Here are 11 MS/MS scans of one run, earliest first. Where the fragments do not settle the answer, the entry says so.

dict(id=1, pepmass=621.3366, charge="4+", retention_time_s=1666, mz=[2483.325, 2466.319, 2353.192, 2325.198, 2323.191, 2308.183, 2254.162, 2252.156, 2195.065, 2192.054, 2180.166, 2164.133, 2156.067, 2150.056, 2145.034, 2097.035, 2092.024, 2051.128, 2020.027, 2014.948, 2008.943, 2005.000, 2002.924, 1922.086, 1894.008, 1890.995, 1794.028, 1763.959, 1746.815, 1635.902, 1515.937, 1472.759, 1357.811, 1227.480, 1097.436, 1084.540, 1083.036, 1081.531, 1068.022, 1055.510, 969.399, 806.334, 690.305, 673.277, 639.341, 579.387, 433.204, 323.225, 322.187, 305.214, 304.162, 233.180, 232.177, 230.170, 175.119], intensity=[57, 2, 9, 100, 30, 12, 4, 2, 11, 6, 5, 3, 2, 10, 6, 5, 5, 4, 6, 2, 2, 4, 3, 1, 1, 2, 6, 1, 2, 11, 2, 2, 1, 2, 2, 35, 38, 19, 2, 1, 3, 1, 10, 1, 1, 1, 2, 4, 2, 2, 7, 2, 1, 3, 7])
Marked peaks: 175.119 y1 +R; 304.162 y2 +E; 433.204 y3 +E; 690.305 y5 +QE; 1097.436 y8 +EYD; 673.277 y5-NH3; 305.214 cleaved tag
Suggested sequence: [+304.2071]-K[+304.2071]SK[+304.2071]EEYDQEEER 0.90
Chemical formula: C88[13C]21H175N21[15N]6O37; Stretches of unproven order: K1-E4, E5-D7, Q8-E9

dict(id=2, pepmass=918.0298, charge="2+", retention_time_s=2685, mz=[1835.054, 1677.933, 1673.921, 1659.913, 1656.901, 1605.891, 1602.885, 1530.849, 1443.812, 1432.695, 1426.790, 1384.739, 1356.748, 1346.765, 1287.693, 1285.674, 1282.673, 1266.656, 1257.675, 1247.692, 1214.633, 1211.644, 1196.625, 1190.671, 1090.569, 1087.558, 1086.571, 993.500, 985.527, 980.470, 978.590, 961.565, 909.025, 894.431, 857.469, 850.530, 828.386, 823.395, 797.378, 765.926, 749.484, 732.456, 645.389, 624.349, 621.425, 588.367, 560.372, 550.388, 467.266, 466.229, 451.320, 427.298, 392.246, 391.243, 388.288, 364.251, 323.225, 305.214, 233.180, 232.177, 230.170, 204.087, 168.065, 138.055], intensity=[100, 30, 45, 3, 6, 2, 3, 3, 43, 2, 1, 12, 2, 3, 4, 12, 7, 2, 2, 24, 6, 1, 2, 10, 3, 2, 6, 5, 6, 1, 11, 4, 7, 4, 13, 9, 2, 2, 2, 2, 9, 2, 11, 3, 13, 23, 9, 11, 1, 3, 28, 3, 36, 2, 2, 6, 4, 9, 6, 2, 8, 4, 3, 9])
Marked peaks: 451.320 y1 +K[+304.2071]; 550.388 y2 +V; 621.425 y3 +A; 749.484 y4 +Q; 850.530 y5 +T; 978.590 y6 +Q; 1190.671 y8 +PD; 1247.692 y9 +G; 624.349 y9²⁺; 1346.765 y10 +V; 1443.812 y11 +P; 392.246 b1 +[+304.2071]-S; 588.367 b3 +PV; 645.389 b4 +G; 857.469 b6 +PD; 985.527 b7 +Q; 1086.571 b8 +T; 1214.633 b9 +Q; 1285.674 b10 +A; 1384.739 b11 +V; 732.456 y4-NH3; 961.565 y6-NH3; 1426.790 y11-NH3; 1196.625 b9-H2O; 364.251 a1; 560.372 a3; 1257.675 a10; 1356.748 a11; 909.025 precursor-H2O²⁺; 1835.054 precursor; 466.229 internal-PVGPD; 305.214 cleaved tag
Suggested sequence: [+304.2071]-SPVGPDQTQAVK[+304.2071] 0.99
Chemical formula: C68[13C]14H137N17[15N]4O25; Stretches of unproven order: P5-D6

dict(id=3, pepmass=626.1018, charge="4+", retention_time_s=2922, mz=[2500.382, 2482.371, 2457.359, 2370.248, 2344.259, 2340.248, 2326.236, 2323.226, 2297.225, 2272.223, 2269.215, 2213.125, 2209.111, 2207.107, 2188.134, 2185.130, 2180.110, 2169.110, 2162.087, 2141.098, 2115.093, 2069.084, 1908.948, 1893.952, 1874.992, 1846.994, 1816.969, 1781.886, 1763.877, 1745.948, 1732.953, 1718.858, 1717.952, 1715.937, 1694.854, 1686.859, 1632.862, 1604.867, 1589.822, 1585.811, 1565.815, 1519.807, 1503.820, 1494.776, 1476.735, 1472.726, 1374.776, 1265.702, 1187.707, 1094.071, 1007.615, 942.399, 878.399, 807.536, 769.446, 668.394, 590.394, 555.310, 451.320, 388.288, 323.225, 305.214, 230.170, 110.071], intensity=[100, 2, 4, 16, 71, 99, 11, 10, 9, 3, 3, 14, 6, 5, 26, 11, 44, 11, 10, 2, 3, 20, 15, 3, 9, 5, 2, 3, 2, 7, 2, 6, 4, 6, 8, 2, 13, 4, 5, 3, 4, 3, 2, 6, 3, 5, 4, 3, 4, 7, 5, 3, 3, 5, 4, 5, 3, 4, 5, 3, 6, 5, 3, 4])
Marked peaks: 451.320 y1 +K[+304.2071]; 807.536 y4 +SLR; 1007.615 y6 +AE; 1265.702 y8 +EE; 1732.953 y12; 555.310 b2 +[+304.2071]-SY; 668.394 b3 +L; 769.446 b4 +T; 1494.776 b10; 1565.815 b11 +A; 1694.854 b12 +E; 1781.886 b13 +S; 590.394 y2-NH3; 1519.807 y10-NH3; 1715.937 y12-NH3; 1816.969 y13-NH3; 1763.877 b13-H2O; 305.214 cleaved tag
Suggested sequence: [+304.2071]-SYLTPVRDEEAESLRK[+304.2071] 0.90
Chemical formula: C97[13C]14H183N25[15N]4O35; Stretches of unproven order: S1-Y2, P5-D8, L14-R15

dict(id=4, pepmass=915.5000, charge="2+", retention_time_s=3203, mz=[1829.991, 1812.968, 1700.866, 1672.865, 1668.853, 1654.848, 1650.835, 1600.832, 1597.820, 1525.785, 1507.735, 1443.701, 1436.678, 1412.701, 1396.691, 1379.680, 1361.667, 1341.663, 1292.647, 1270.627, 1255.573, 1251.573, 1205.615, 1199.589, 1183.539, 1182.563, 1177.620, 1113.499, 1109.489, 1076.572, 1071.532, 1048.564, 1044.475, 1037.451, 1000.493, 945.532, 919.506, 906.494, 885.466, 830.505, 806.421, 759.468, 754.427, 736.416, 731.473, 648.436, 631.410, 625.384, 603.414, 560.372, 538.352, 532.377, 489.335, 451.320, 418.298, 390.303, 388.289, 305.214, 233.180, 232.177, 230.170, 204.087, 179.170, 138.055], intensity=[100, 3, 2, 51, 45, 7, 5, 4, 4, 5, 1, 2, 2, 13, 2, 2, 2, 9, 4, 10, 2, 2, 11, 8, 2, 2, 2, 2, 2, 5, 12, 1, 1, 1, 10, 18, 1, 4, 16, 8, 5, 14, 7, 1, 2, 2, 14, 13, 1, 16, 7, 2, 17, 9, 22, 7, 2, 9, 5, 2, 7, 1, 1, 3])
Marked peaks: 451.320 y1 +K[+304.2071]; 538.352 y2 +S; 625.384 y3 +S; 754.427 y4 +E; 885.466 y5 +M; 1000.493 y6 +D; 1071.532 y7 +A; 1199.589 y8 +Q; 1270.627 y9 +A; 1341.663 y10 +A; 1412.701 y11 +A; 418.298 b1 +[+304.2071]-L; 489.335 b2 +A; 560.372 b3 +A; 631.410 b4 +A; 759.468 b5 +Q; 830.505 b6 +A; 945.532 b7 +D; 1076.572 b8 +M; 1205.615 b9 +E; 1292.647 b10 +S; 1379.680 b11 +S; 736.416 y4-H2O; 1182.563 y8-NH3; 1361.667 b11-H2O; 390.303 a1; 532.377 a3; 603.414 a4; 731.473 a5; 1177.620 a9; 906.494 precursor-H2O²⁺; 1829.991 precursor; 305.214 cleaved tag
Suggested sequence: [+304.2071]-LAAAQADMESSK[+304.2071] 0.99
Chemical formula: C65[13C]14H134N16[15N]4O26S; Stretches of unproven order: none

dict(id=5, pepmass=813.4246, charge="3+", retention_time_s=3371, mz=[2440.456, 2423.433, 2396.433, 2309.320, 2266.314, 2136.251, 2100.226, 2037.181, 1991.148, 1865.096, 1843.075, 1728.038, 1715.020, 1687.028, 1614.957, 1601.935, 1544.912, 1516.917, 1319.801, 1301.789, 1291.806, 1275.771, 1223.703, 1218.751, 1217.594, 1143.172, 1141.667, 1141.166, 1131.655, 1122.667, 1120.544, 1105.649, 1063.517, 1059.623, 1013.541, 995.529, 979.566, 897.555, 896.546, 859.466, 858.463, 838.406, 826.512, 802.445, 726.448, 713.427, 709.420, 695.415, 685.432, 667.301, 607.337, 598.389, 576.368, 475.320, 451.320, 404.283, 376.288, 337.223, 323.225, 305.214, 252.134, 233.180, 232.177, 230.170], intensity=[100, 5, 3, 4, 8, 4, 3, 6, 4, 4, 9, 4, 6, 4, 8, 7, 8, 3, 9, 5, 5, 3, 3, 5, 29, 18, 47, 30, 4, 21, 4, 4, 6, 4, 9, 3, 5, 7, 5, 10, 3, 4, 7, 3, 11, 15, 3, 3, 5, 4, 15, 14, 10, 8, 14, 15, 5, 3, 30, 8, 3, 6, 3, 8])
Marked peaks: 667.301 y7; 607.337 b4; 858.463 b7 +PPG; 305.214 cleaved tag
Suggested sequence: [+304.2071]-STGGPPGPGPLPGPQGLSSSSGSR 0.60

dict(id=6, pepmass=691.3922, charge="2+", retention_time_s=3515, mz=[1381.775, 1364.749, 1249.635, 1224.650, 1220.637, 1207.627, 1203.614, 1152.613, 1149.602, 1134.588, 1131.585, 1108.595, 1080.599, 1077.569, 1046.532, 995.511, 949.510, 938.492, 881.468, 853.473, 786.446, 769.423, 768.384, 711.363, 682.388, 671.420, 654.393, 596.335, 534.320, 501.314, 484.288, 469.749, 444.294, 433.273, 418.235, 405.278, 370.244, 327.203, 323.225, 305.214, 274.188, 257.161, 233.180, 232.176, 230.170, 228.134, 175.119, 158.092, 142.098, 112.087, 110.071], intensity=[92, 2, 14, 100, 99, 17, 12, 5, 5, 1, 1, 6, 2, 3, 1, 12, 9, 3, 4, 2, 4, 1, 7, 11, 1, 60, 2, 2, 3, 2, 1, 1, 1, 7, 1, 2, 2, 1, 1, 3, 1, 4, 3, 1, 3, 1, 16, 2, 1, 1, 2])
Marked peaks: 175.119 y1 +R; 274.188 y2 +V; 444.294 y4 +GL; 501.314 y5 +G; 671.420 y7 +GI; 786.446 y8 +D; 949.510 y9 +Y; 433.273 b1 +[+304.2071]-Q; 596.335 b2 +Y; 711.363 b3 +D; 768.384 b4 +G; 881.468 b5 +I; 938.492 b6 +G; 995.511 b7 +G; 1108.595 b8 +L; 158.092 y1-NH3; 257.161 y2-NH3; 370.244 y3-NH3; 484.288 y5-NH3; 654.393 y7-NH3; 769.423 y8-NH3; 405.278 a1; 853.473 a5; 1080.599 a8; 682.388 precursor-H2O²⁺; 1381.775 precursor; 228.134 internal-GIG; 327.203 internal-GGLV; 112.087 R-NH3 immonium; 305.214 cleaved tag
Suggested sequence: [+304.2071]-QYDGIGGLVR 0.99
Chemical formula: C55[13C]7H101N15[15N]2O18; Stretches of unproven order: none

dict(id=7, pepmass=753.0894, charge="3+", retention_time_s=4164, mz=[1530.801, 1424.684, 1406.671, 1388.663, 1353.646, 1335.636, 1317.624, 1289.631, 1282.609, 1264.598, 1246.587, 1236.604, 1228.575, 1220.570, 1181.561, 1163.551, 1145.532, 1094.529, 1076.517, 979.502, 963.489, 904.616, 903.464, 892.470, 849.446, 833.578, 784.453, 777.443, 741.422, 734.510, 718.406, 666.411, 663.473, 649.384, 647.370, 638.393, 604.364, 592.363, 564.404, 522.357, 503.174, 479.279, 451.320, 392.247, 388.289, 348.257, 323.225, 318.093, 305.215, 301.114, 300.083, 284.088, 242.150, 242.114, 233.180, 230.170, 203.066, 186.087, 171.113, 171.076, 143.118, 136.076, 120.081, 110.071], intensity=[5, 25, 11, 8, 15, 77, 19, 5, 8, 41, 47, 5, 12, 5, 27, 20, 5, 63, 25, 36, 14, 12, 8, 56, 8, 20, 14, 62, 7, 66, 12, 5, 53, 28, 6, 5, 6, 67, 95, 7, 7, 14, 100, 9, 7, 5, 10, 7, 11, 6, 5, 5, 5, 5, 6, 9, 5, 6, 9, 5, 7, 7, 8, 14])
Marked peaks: 451.320 y1 +K[+304.2071]; 564.404 y2 +L; 663.473 y3 +V; 734.510 y4 +A; 833.578 y5 +V; 904.616 y6 +A; 392.247 b1 +[+304.2071]-S; 479.279 b2 +S; 592.363 b3 +L; 649.384 b4 +G; 777.443 b5 +Q; 892.470 b6 +D; 979.502 b7 +S; 1094.529 b8 +D; 1181.561 b9 +S; 1282.609 b10 +T; 1353.646 b11 +A; 1424.684 b12 +A; 1076.517 b8-H2O; 1163.551 b9-H2O; 1264.598 b10-H2O; 1335.636 b11-H2O; 1406.671 b12-H2O; 143.118 internal-LG-CO; 171.113 internal-LG; 186.087 internal-GQ; 203.066 internal-DS; 242.150 internal-AAV; 300.083 internal-DSD-H2O; 301.114 internal-GQD; 318.093 internal-DSD; 305.215 cleaved tag
Suggested sequence: [+304.2071]-SSLGQDSDSTAAVAVLK[+304.2071] 0.99
Chemical formula: C84[13C]14H167N21[15N]4O34; Stretches of unproven order: none

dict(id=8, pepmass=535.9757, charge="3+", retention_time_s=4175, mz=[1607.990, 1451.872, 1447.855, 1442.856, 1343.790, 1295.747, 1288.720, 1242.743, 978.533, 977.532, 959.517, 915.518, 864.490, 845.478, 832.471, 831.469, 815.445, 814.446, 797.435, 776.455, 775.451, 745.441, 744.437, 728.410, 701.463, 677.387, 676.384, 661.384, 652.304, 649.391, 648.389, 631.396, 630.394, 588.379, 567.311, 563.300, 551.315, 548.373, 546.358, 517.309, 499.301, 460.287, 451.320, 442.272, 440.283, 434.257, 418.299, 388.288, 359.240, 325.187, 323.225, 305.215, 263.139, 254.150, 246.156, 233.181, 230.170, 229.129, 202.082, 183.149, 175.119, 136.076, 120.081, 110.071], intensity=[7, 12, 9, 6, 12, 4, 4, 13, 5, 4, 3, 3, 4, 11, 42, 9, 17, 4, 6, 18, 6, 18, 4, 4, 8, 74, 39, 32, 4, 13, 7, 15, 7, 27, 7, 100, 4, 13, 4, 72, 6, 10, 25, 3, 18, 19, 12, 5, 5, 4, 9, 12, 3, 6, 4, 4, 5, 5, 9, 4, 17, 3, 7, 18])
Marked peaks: 175.119 y1 +R; 246.156 y2 +A; 359.240 y3 +I; 460.287 y4 +T; 517.309 y5 +G; 630.394 y6 +L; 744.437 y7 +N; 831.469 y8 +S; 434.257 b1 +[+304.2071]-E; 563.300 b2 +E; 676.384 b3 +L; 775.451 b4 +V; 229.129 y2-NH3; 499.301 y5-H2O; 814.446 y8-NH3; 648.389 a3; 305.215 cleaved tag
Suggested sequence: [+304.2071]-EELVSNLGTIAR 0.99
Chemical formula: C63[13C]7H121N17[15N]2O23; Stretches of unproven order: none

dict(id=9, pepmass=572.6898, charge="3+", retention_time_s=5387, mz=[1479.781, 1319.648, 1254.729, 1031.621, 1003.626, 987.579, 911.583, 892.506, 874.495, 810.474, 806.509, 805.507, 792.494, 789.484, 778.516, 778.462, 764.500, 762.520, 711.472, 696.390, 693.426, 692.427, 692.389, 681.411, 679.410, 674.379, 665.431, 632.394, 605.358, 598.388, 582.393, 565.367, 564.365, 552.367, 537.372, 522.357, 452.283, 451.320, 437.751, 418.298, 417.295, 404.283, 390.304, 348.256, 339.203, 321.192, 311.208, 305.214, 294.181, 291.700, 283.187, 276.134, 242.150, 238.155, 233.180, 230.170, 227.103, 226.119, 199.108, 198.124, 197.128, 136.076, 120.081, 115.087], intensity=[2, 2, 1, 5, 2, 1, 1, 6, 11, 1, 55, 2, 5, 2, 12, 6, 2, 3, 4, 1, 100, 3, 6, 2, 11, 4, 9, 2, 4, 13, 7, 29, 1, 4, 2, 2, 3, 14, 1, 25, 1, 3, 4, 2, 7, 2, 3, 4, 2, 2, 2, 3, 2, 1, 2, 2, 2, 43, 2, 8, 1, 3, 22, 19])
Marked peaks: 451.320 y1 +K[+304.2071]; 598.388 y2 +F; 711.472 y3 +L; 911.583 y5 +SL; 404.283 b1 +[+304.2071]-V; 605.358 b3 +SN; 692.389 b4 +S; 892.506 b6 +LS; 674.379 b4-H2O; 874.495 b6-H2O; 987.579 b7-H2O; 120.081 F immonium; 305.214 cleaved tag
Suggested sequence: [+304.2071]-VSNSLSLLFK[+304.2071] 0.99
Chemical formula: C67[13C]14H136N14[15N]4O21; Stretches of unproven order: S2-N3

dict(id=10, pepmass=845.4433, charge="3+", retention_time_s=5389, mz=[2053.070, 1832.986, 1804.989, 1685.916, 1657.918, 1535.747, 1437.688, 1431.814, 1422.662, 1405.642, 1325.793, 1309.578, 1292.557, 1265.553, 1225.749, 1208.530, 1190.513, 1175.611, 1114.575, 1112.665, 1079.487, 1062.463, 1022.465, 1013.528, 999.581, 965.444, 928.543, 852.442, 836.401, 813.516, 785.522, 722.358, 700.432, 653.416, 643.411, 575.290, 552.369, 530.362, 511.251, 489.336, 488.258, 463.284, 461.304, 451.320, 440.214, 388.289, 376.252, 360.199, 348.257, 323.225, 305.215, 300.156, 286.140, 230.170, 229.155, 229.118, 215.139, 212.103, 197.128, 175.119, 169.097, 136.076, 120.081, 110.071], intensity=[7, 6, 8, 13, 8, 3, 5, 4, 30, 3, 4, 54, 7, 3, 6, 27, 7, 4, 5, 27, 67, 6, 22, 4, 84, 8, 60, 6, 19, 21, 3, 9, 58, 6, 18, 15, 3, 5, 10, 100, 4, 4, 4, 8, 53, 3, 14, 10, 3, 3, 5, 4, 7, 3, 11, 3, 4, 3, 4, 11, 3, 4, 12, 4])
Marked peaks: 175.119 y1 +R; 360.199 y3 +GQ; 488.258 y4 +Q; 575.290 y5 +S; 722.358 y6 +F; 836.401 y7 +N; 965.444 y8 +E; 1022.465 y9 +G; 1079.487 y10 +G; 1208.530 y11 +E; 1309.578 y12 +T; 1422.662 y13 +I; 1535.747 y14 +I; 376.252 b1 +[+304.2071]-A; 489.336 b2 +L; 643.411 b4 +PG; 700.432 b5 +G; 813.516 b6 +L; 928.543 b7 +D; 999.581 b8 +A; 1112.665 b9 +I; 1225.749 b10 +I; 1062.463 y10-NH3; 1190.513 y11-H2O; 1292.557 y12-NH3; 1405.642 y13-NH3; 348.257 a1; 785.522 a6; 197.128 internal-IT-H2O; 212.103 internal-PGG; 215.139 internal-IT; 229.118 internal-LD; 286.140 internal-GLD; 300.156 internal-LDA; 440.214 internal-PGGLD; 511.251 internal-PGGLDA; 120.081 F immonium; 305.215 cleaved tag
Suggested sequence: [+304.2071]-ALPGGLDAIITEGGENFSQGQR 0.99
Chemical formula: C103[13C]7H177N29[15N]2O37; Stretches of unproven order: P3-G4, G20-Q21

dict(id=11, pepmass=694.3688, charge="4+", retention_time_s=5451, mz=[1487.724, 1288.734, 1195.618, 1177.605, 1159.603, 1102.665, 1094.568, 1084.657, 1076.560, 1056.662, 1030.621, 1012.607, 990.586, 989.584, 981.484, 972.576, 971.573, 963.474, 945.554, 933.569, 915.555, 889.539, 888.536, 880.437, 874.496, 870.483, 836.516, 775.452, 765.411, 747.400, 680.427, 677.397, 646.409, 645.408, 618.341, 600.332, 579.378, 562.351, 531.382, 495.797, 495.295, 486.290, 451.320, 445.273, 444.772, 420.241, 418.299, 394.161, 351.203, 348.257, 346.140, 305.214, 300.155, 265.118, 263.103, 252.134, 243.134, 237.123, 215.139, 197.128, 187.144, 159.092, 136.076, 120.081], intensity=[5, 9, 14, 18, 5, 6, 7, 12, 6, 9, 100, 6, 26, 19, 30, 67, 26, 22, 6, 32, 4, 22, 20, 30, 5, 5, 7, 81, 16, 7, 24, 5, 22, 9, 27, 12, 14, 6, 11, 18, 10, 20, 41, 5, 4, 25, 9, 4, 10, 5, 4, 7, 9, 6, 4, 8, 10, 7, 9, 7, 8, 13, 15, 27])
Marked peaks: 451.320 y1 +K[+304.2071]; 579.378 y2 +Q; 680.427 y3 +T; 836.516 y5 +GV; 933.569 y6 +P; 1030.621 y7 +P; 420.241 b1 +[+304.2071]-D; 618.341 b3 +PT; 765.411 b4 +F; 880.437 b5 +D; 981.484 b6 +T; 1094.568 b7 +I; 1195.618 b8 +T; 1487.724 b10 +YE; 562.351 y2-NH3; 915.555 y6-H2O; 1012.607 y7-H2O; 600.332 b3-H2O; 747.400 b4-H2O; 963.474 b6-H2O; 1076.560 b7-H2O; 1177.605 b8-H2O; 187.144 internal-TI-CO; 197.128 internal-TI-H2O; 215.139 internal-TI; 237.123 internal-TY-CO; 252.134 internal-PPG; 263.103 internal-FD; 265.118 internal-TY; 351.203 internal-PPGV; 394.161 internal-TYE; 120.081 F immonium; 136.076 Y immonium; 159.092 W immonium; 305.214 cleaved tag
Suggested sequence: [+304.2071]-DPTFDTITYEWAPPGVTQK[+304.2071] 0.99
Chemical formula: C116[13C]14H194N24[15N]4O38; Stretches of unproven order: P2-T3, Y9-E10, W11-A12, G15-V16

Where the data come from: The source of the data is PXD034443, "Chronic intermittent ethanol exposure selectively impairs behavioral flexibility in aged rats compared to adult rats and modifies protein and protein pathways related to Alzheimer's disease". This sample is of Rattus norvegicus origin. The sample: material: hippocampus; time: aged (70 weeks old at start); tmt mix: ethanol gavage and water gavage rats; fraction: 1. enzyme=trypsin. Acquisition instrument: Q Exactive HF.